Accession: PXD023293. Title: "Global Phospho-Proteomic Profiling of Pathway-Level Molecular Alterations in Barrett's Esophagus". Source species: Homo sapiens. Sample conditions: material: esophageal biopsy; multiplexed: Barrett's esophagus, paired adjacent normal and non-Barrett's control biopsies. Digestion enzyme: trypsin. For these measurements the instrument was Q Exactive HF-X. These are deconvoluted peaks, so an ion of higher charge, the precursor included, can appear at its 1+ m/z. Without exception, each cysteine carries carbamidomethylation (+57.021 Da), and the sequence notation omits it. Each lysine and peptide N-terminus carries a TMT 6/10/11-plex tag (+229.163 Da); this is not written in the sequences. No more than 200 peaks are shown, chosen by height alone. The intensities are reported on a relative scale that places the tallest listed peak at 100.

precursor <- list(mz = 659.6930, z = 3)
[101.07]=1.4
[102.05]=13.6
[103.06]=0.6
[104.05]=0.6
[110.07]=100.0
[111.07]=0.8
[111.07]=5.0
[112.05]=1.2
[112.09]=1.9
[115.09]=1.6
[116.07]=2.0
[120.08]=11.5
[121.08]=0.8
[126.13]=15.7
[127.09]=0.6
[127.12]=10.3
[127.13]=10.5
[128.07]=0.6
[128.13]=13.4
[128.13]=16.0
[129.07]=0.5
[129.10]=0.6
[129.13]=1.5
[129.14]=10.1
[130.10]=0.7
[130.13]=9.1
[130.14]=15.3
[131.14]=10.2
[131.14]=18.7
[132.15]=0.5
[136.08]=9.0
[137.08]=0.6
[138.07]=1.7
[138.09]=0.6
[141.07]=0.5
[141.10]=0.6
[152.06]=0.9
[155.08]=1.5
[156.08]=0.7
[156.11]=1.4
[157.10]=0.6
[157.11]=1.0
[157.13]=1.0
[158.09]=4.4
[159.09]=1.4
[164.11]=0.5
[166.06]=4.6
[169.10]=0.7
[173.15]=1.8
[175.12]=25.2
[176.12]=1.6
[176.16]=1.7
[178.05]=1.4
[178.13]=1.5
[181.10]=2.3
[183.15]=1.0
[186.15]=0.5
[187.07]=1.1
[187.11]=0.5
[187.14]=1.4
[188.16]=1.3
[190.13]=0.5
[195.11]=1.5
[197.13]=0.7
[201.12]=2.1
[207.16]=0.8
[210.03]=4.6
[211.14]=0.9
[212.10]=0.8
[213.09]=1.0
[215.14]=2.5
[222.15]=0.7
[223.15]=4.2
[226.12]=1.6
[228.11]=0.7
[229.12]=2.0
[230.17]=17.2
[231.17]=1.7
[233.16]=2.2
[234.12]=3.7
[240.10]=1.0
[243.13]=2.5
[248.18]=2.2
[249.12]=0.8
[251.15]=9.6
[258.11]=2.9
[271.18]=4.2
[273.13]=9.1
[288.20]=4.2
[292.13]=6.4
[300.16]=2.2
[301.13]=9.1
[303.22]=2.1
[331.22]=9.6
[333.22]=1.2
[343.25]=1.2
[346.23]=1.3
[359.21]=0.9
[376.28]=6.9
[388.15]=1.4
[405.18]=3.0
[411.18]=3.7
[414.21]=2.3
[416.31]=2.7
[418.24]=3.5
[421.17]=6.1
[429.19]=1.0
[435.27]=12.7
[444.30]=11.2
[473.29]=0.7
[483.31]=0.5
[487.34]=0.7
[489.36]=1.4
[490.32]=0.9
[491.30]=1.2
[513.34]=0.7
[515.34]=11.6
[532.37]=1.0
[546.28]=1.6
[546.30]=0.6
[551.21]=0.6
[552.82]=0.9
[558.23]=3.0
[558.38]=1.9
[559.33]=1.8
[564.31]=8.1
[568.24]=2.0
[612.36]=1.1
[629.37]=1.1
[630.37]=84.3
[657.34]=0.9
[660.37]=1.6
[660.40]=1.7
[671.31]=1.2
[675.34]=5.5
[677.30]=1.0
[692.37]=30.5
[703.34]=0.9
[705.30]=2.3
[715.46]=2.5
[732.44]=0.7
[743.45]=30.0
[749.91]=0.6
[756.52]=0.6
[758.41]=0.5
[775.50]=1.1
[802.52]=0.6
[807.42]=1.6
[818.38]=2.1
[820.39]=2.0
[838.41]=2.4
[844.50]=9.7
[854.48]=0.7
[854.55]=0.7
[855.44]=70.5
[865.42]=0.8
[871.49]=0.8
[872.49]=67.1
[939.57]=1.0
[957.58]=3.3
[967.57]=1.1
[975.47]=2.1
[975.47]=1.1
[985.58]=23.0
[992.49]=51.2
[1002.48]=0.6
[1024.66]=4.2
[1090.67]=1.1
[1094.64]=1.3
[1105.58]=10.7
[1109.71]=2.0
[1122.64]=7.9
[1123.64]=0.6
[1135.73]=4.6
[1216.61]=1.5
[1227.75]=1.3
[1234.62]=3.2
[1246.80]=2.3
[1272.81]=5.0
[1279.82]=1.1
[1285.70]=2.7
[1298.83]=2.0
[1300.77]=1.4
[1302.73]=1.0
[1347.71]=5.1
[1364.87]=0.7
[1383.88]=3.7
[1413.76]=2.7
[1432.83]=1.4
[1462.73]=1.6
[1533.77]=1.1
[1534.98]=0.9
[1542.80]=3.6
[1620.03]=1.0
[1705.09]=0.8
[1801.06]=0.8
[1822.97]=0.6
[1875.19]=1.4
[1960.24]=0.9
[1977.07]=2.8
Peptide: TIADLELHYQEFIR
Posterior probability: 99%
PTMs: only the fixed ones
Monoisotopic mass: 1976.0570 Da
Matched intensity: 85%
Bond coverage: 13 of 13
Protein: Desmoplakin (DSP, P15924)
Measured neutral mass: 1976.057 Da
Stretches of unproven order: none
Identified fragments: immonium H 110.07; b4 630.37; y6 855.44; b6 872.49; y7 992.49; y5 692.37; b5 743.45; y1 175.12; b7 985.58; reporter 131.14; cleaved tag 230.17; reporter 128.13; reporter 126.13; reporter 130.14; immonium E 102.05; reporter 128.13; y3 435.27; b3 515.34; immonium F 120.08; b2 444.30; y8 1105.58; reporter 127.13; reporter 127.12; reporter 131.14; reporter 129.14; a6 844.50; int. LH 251.15; b1 331.22; reporter 130.13; int. HY 301.13; int. HY-CO 273.13; immonium Y 136.08; y4 564.31; b8 1122.64; int. YQ 292.13; int. YQE 421.17; y5-NH3 675.34; y10 1347.71; immonium H 13C 111.07; y1-NH3 158.09; y2-NH3 271.18; y2 288.20; int. LH-CO 223.15; b11 1542.80; y3-NH3 418.24; a7 957.58; y9 1234.62; int. QEF 405.18; int. HYQE 558.23; int. QE 258.11; precursor 1977.07; b9 1285.70; a2 416.31; b10 1413.76; int. LE-CO 215.14; a5 715.46; int. LE 243.13; y6-NH3 838.41; int. LHY 414.21; int. IAD 300.16; y7-NH3 975.47; a1 303.22; int. DL-CO 201.12; int. DL 229.12; int. YQEF 568.24; immonium R-NH3 112.09; cleaved tag 13C 231.17; y1 13C 176.12; y11 1462.73; reporter 129.13; y9-H2O 1216.61; immonium Q 101.07; a8 1094.64; y12 1533.77; int. AD 187.07; b7-H2O 967.57; b4-H2O 612.36; int. QE-H2O 240.10; y1-H2O 157.11; int. HYQ 429.19; b8-H2O++ 552.82; immonium F 13C 121.08; b6-H2O 854.48; a3 487.34; immonium E 13C 103.06; b8 13C 1123.64; y4-H2O 546.30; immonium Y 13C 137.08; reporter 13C 132.15